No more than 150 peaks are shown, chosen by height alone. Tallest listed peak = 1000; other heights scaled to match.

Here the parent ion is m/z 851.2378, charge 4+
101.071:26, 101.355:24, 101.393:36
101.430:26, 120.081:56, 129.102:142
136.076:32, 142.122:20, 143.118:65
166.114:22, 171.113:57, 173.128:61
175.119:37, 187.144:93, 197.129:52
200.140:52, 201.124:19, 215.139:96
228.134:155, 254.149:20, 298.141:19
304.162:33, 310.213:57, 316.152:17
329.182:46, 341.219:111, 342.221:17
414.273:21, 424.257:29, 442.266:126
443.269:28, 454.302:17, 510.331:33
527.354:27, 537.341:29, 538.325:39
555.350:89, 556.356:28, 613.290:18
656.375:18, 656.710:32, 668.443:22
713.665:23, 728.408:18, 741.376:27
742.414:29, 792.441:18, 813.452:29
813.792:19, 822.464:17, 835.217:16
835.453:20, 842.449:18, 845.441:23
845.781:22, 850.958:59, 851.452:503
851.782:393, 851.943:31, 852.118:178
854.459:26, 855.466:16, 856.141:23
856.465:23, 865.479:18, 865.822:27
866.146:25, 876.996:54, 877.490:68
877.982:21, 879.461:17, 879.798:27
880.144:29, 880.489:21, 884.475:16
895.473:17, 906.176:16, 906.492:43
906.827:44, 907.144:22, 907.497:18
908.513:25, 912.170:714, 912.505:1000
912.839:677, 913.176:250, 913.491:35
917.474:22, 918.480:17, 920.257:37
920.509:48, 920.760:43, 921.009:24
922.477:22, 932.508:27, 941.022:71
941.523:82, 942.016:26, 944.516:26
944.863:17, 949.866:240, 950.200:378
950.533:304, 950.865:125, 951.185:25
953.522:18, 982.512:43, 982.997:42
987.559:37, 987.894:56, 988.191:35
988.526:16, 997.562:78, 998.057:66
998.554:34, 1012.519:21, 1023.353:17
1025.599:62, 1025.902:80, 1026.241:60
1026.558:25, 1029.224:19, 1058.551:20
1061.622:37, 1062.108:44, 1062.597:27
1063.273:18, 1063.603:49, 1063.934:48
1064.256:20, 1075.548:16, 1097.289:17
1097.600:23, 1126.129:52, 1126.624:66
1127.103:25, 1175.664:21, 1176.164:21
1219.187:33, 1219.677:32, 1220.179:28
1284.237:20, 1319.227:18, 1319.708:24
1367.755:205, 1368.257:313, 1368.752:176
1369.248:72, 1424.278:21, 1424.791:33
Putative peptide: ITLNIIPAESVEKIQGIQPLWKEVLREER - 99%
Modified residues: none; Calculated mass: 3400.9082 Da; Error: +4.1 ppm; Bond coverage: 15 of 28; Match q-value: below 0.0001; Protein: PDZ domain-containing protein (Amuc_2107, B2UPN8); Protein positions: 473-501; Measured neutral mass: 3400.922 Da
Annotation: 101.07 (Q immonium), 143.12 (internal GI-CO), 171.11 (internal GI), 175.12 (y_1), 187.14 (a_2), 197.13 (b_2-H2O), 200.14 (internal LN-CO), 215.14 (b_2), 228.13 (internal LN), 298.14 (internal PAE), 304.16 (y_2), 310.21 (b_3-H2O), 316.15 (internal ESV), 329.18 (internal TLN), 341.22 (internal LNI), 342.22 (internal LNI M+1), 414.27 (a_4), 424.26 (b_4-H2O), 442.27 (b_4), 443.27 (b_4 M+1), 454.30 (internal LNII), 527.35 (a_5), 537.34 (b_5-H2O), 538.33 (b_5-NH3), 555.35 (b_5), 556.36 (b_5 M+1), 668.44 (b_6), 856.14 (y_21 3+), 877.00 (y_14 2+), 877.49 (y_14 2+ M+1), 912.17 (y_23 3+), 912.51 (y_23 3+ M+1), 912.84 (y_23 3+ M+2), 913.18 (y_23 3+ M+3), 932.51 (y_15-NH3 2+), 941.02 (y_15 2+), 941.52 (y_15 2+ M+1), 949.87 (y_24 3+), 950.20 (y_24 3+ M+1), 950.53 (y_24 3+ M+2), 950.87 (y_24 3+ M+3), 987.56 (y_25 3+), 987.89 (y_25 3+ M+1), 997.56 (y_16 2+), 998.06 (y_16 2+ M+1), 998.55 (y_16 2+ M+2), 1061.62 (y_17 2+), 1063.27 (y_27 3+), 1063.60 (y_27 3+ M+1), 1063.93 (y_27 3+ M+2), 1126.13 (y_18 2+), 1126.62 (y_18 2+ M+1), 1175.66 (y_19 2+), 1176.16 (y_19 2+ M+1), 1219.19 (y_20 2+), 1219.68 (y_20 2+ M+1), 1220.18 (y_20 2+ M+2), 1319.23 (y_22 2+), 1367.76 (y_23 2+), 1368.26 (y_23 2+ M+1), 1368.75 (y_23 2+ M+2), 1369.25 (y_23 2+ M+3), 1424.28 (y_24 2+), 1424.79 (y_24 2+ M+1)

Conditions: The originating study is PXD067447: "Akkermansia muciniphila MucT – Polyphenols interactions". In terms of species, the sample is from Akkermansia muciniphila ATCC BAA-835. Sample conditions: strain: MucT (ATCC BAA-835); material: cells; medium: basal medium; treatment: vehicle control; time: 21 h. The peptides come from proteins digested with trypsin. Mass spectrometer: Orbitrap Exploris 480. Fragmentation method: HCD.